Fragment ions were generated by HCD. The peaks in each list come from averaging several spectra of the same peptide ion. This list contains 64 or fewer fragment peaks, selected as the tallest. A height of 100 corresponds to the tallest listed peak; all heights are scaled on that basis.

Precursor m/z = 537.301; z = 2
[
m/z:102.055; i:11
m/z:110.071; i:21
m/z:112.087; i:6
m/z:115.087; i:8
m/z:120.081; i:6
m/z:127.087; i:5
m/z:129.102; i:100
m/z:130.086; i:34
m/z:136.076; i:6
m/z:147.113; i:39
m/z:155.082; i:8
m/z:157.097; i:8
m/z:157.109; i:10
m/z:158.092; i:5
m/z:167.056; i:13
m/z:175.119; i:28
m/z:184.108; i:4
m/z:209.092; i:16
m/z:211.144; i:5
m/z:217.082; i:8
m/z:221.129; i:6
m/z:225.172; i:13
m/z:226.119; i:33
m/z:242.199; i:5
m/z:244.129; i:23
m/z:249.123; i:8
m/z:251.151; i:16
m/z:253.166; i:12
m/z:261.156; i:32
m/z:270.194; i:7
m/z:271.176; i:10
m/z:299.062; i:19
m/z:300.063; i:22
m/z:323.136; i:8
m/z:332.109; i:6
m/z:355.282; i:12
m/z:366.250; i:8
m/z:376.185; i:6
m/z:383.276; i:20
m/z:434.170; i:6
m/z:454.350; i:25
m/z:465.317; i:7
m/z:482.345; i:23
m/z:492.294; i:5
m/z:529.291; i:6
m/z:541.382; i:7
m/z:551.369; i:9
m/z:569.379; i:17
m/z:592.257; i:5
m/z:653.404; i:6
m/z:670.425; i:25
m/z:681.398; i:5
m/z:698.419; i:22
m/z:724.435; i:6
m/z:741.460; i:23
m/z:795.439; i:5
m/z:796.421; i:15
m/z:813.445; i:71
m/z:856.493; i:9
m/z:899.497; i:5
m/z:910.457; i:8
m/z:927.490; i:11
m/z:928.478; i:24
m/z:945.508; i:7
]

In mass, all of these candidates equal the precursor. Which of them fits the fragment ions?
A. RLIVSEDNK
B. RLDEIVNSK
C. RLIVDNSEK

RLIVSEDNK, option A. Ion matches (b and y): 11 for A, 3 for B and 6 for C.

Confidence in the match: secure
Peak identities:
| m/z | ion |
|---|---|
| 147.113 | y1 |
| 261.156 | y2 |
| 376.185 | y3 |
| 592.257 | y5 |
| 270.194 | b2 |
| 383.276 | b3 |
| 482.345 | b4 |
| 569.379 | b5 |
| 698.419 | b6 |
| 813.445 | b7 |
| 927.490 | b8 |
| 129.102 | y1-H2O |
| 130.086 | y1-NH3 |
| 244.129 | y2-NH3 |
| 253.166 | b2-NH3 |
| 366.250 | b3-NH3 |
| 465.317 | b4-NH3 |
| 551.369 | b5-H2O |
| 681.398 | b6-NH3 |
| 795.439 | b7-H2O |
| 796.421 | b7-NH3 |
| 910.457 | b8-NH3 |
| 242.199 | a2 |
| 355.282 | a3 |
| 454.350 | a4 |
| 541.382 | a5 |
| 670.425 | a6 |
| 899.497 | a8 |
| 217.082 | int(SE) |
| 332.109 | int(SED) |
| 102.055 | imm. E |
| 112.087 | imm. R-NH3 |